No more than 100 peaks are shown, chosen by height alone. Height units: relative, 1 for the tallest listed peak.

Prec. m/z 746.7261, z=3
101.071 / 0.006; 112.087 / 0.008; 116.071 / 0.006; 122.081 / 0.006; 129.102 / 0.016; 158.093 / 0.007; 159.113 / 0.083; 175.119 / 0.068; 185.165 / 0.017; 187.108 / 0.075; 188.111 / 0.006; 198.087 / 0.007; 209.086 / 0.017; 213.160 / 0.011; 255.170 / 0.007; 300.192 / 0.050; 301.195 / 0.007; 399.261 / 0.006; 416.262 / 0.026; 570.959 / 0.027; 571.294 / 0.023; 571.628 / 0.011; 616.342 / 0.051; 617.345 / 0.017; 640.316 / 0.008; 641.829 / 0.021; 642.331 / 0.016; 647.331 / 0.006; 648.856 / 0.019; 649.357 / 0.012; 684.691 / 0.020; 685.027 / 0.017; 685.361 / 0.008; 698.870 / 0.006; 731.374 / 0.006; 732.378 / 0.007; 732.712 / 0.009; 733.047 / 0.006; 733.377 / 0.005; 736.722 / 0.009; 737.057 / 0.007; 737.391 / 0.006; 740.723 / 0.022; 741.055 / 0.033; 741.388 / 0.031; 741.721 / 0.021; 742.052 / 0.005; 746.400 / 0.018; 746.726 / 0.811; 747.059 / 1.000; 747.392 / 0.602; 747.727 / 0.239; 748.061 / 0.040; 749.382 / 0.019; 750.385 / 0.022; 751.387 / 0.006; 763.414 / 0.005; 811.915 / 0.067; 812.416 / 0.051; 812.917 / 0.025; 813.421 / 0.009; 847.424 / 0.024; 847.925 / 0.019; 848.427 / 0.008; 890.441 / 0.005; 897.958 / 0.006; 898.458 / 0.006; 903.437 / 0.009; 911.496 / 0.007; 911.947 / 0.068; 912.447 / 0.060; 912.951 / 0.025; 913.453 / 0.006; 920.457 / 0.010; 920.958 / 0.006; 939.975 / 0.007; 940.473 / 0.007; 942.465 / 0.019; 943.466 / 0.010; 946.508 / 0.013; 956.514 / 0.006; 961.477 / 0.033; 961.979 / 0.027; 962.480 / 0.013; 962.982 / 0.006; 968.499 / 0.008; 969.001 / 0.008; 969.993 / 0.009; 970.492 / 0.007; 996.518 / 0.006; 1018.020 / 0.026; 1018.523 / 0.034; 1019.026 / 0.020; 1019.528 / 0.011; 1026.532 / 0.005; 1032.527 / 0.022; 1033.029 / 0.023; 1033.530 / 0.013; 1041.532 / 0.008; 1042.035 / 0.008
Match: SVLVEASNRPSRPNDAELQR [secure, 99%]
Modifications: none; Formula: C92H156N32O33; Monoisotopic mass: 2237.1513 Da; Precursor mass error: +2.3 ppm; Bond coverage: 10 of 19
Ions assigned: p(3+) 13C = 747.06; p(3+) = 746.73; p(3+) 13C2 = 747.39; p(3+) 13C3 = 747.73; a2 = 159.11; b2 = 187.11; b17(2+) = 911.95; y1 = 175.12; b15(2+) = 811.92; b17(2+) 13C = 912.45; y5 = 616.34; b15(2+) 13C = 812.42; b3 = 300.19; y18-NH3(2+) 13C = 1018.52; p-NH3(3+) = 741.06; y17-NH3(2+) = 961.48; p-NH3(3+) 13C = 741.39; y17-NH3(2+) 13C = 961.98; y18-NH3(2+) = 1018.02; y3 = 416.26; b17(2+) 13C2 = 912.95; b15(2+) 13C2 = 812.92; b19(2+) 13C = 1033.03; b19(2+) = 1032.53; p-H2O(3+) = 740.72; p-NH3(3+) 13C2 = 741.72; y11(2+) = 641.83; y18(3+) = 684.69; y18-NH3(2+) 13C2 = 1019.03; b12(2+) = 648.86; y8 = 942.47; internal-VL-CO = 185.17; y5 13C = 617.35; y18(3+) 13C = 685.03; y11(2+) 13C = 642.33; y17-NH3(2+) 13C2 = 962.48; b19(2+) 13C2 = 1033.53; b12(2+) 13C = 649.36; y18-NH3(2+) 13C3 = 1019.53; internal-VL = 213.16; y8 13C = 943.47; y16(2+) = 920.46; b17-NH3(2+) = 903.44; b15(2+) 13C3 = 813.42; y17(2+) = 969.99; y18(3+) 13C2 = 685.36; b18(2+) 13C = 969.00; immonium R-NH3 = 112.09; b18(2+) = 968.50; y1-NH3 = 158.09; b3 13C = 301.20; y17(2+) 13C = 970.49; b17(2+) 13C3 = 913.45; b4 = 399.26; y16(2+) 13C = 920.96; b9 = 956.51; b2 13C = 188.11; y17-NH3(2+) 13C3 = 962.98; immonium Q = 101.07; y6 = 731.37; y18(2+) = 1026.53; p-NH3(3+) 13C3 = 742.05

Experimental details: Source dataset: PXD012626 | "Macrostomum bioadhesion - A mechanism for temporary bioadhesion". Origin (species): Macrostomum lignano. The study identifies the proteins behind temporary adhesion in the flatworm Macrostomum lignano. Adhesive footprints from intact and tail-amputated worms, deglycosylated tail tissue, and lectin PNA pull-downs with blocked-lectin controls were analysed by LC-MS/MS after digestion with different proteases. The proteins underwent trypsin digestion. The peptide ions were fragmented by HCD; the mass spectrometer was Q Exactive.